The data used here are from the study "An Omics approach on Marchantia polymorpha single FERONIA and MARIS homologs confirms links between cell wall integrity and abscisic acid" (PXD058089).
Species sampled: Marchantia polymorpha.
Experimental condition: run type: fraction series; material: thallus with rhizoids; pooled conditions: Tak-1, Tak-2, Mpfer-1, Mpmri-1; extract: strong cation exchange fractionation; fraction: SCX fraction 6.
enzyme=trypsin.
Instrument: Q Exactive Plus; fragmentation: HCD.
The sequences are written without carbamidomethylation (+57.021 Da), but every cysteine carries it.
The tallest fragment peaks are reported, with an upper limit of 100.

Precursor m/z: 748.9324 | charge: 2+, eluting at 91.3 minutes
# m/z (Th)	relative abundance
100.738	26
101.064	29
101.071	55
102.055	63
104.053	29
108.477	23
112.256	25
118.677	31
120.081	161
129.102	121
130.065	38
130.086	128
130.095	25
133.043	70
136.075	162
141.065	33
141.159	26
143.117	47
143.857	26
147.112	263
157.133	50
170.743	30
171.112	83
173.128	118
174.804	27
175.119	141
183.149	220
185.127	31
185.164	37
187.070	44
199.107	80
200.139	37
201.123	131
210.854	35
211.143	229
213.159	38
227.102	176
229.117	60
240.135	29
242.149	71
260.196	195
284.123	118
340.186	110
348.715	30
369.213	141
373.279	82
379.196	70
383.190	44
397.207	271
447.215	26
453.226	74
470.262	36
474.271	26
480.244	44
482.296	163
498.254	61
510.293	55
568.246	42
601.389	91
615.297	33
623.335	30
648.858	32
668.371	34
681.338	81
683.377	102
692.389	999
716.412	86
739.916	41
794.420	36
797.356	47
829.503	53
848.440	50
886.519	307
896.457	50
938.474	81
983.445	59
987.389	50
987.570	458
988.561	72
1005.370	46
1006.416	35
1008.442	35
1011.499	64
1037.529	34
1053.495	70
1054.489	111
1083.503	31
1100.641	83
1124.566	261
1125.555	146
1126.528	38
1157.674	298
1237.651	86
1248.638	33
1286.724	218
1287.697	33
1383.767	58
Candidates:
  LPEGLTGLDLDIIK, 99%
Modifications: none
Formula: C68H117N15O22
Theoretical neutral mass: 1495.8498 Da
Share of listed intensity explained: 65%
Backbone bonds with an ion: 12 of 13
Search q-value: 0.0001
From protein: Splicing factor 3A subunit 1 (AXG93_4542s1050, A0A176W0I9)
Protein's organism: Marchantia polymorpha
Annotated peaks: 692.389 y(13)^2, 987.570 y(9), 886.519 y(8), 1157.674 y(11), 397.207 b(4), 147.112 y(1), 1124.566 b(11), 211.143 b(2), 183.149 a(2), 1286.724 y(12), 260.196 y(2), 227.102 int. PE, 482.296 a(5), 369.213 a(4), 130.086 y(1)-NH3, 129.102 y(1)-H2O, 284.123 int. PEG, 340.186 b(3), 683.377 y(13)-H2O^2, 601.389 y(5), 1237.651 b(12), 716.412 y(6), 1100.641 y(10), 171.112 int. GL, 373.279 y(3), 199.107 int. PE-CO, 379.196 b(4)-H2O, 102.055 immonium E, 498.254 int. PEGLT, 229.117 int. LD, 1383.767 y(13), 510.293 b(5), 829.503 y(7), 143.117 int. GL-CO, 187.070 int. EG, 739.916 p-H2O^2
Another precursor seems to contribute: SLCETGDQNIADGSLLDFMR (3+, m/z 748.01): 175.119 y(1), 201.123 b(2), 453.226 y(3), 681.338 y(5), 794.420 y(6), 938.474 y(8), 1053.495 y(9)